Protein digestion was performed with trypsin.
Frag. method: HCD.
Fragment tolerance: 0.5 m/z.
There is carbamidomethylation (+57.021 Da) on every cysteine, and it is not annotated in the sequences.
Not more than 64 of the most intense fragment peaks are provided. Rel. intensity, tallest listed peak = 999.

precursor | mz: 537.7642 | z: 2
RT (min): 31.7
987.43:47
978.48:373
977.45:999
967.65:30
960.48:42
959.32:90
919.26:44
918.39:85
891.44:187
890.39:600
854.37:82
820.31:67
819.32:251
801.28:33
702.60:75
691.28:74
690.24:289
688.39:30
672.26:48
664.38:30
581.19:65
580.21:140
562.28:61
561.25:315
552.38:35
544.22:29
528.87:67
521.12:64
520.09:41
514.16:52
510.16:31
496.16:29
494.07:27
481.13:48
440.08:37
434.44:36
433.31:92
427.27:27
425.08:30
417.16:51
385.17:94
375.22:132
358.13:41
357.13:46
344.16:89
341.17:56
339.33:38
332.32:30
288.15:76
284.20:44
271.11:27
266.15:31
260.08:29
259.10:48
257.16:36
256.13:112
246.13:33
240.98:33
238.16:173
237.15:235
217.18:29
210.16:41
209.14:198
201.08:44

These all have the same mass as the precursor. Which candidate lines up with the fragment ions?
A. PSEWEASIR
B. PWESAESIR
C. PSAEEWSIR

C fits best. Matching the b and y ions to the spectrum gives 4 for A, 4 for B and 10 for C.

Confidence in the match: 0.99
Assignments: 977.45 y8+ | 890.39 y7+ | 978.48 y8+ isotope | 561.25 y4+ | 690.24 y5+ | 819.32 y6+ | 891.44 y7+ isotope | 375.22 y3+ | 256.13 b3+ | 385.17 b4+ | 959.32 y8-H2O+ | 288.15 y2+ | 691.28 y5+ isotope | 820.31 y6+ isotope | 562.28 y4+ isotope | 514.16 b5+ | 801.28 y6-H2O+ | 544.22 y4-NH3+ | 496.16 b5-H2O+ | 271.11 y2-NH3+